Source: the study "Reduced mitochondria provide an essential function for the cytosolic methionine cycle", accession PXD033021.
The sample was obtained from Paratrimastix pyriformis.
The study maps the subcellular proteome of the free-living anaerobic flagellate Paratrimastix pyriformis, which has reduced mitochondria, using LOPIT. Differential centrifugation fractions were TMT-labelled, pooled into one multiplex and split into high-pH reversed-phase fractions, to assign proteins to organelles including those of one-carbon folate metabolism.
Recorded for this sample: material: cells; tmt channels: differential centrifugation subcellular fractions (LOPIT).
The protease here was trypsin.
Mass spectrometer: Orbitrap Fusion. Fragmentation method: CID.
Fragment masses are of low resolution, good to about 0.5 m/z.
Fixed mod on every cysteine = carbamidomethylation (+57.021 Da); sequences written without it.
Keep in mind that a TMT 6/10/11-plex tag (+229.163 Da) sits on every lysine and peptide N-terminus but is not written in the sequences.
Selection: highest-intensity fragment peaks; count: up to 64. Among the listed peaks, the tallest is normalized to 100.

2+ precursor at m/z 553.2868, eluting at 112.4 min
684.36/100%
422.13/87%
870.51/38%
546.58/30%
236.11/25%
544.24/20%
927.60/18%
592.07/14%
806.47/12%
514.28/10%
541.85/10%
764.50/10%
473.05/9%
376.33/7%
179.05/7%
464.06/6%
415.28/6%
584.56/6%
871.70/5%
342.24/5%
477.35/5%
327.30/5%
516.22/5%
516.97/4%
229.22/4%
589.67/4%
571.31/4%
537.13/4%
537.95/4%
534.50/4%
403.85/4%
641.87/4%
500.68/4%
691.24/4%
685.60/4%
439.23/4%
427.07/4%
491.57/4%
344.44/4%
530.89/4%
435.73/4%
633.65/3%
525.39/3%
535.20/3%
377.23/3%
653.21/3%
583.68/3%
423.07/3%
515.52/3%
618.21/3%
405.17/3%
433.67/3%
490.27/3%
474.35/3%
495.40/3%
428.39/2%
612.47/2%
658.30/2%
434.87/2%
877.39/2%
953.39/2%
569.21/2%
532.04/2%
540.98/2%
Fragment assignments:
179.05 y1
236.11 y2
415.28 b2
422.13 y3
423.07 y3 iso1
514.28 b3
535.20 y4
544.24 p-H2O^2+
571.31 b4
592.07 y5
684.36 b5
691.24 y6
870.51 b6
871.70 b6 iso1
927.60 b7
Possible identities:
  NAVGIWGC [99%]
Molecular formula: C46[13C]4H77N12[15N]O13S
Matched intensity: 60%
Bond coverage: 6 of 7
Protein match: Large subunit ribosomal protein L37A (PAPYR_6528, A0ABQ9YMS9)
Protein positions: 55-62
Observed mass: 1104.559 Da
Specificity: one end was not made by the enzyme
Residues whose order the peaks leave open: N1-A2